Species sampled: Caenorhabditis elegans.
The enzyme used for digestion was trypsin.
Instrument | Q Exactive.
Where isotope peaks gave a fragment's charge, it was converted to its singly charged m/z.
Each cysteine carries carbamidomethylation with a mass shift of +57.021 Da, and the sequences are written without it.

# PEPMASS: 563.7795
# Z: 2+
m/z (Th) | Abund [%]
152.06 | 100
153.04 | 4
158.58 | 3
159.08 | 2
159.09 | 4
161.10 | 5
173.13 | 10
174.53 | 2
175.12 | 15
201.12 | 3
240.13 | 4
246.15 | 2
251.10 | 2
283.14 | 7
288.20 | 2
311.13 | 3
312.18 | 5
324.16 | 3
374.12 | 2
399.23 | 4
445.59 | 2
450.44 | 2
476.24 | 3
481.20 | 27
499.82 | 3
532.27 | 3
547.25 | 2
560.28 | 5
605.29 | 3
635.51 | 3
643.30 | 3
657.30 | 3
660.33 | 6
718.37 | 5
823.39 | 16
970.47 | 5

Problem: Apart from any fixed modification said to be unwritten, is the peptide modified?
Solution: No.

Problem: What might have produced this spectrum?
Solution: {"GVFYQDELR": 0.99}

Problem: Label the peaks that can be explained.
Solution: 175.12 y_1; 288.20 y_2; 399.23 y_3-H2O; 532.27 y_4; 643.30 y_5-NH3; 660.33 y_5; 823.39 y_6; 970.47 y_7

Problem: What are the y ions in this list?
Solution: y1, y2, y4, y5, y6 and y7.

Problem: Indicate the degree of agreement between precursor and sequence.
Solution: By calculation the m/z is 563.7800, which means an error of -0.9 ppm.

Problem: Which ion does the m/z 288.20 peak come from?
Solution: The ion y_2 accounts for m/z 288.20: the last 2 residues (LR), charge 1+.

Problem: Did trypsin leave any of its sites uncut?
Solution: No missed sites.